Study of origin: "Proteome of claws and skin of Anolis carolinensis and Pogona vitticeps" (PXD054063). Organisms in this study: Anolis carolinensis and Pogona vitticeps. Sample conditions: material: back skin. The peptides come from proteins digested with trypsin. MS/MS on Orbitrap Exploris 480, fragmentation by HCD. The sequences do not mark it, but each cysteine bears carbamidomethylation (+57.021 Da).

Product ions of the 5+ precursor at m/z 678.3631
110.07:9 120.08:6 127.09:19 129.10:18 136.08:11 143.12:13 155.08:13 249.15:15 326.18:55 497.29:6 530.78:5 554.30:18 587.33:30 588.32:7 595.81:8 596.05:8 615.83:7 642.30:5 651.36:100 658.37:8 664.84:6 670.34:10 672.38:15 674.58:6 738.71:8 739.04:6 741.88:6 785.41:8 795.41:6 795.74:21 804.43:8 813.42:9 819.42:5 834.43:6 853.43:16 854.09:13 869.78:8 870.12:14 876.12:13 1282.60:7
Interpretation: GLPGLKGHNGLQGLPGIAGHHGEQGPSGIPGPAGPR
How sure: 60%
Other candidates: none
Neutral mass: 3386.779 Da
Peak labels: imm H = 110.07, int PG-CO = 127.09, a2 = 143.12, int PG = 155.08, y5²⁺ = 249.15, y7²⁺ = 326.18, y5 = 497.29, y6 = 554.30, y7 = 651.36, y9-NH3 = 804.43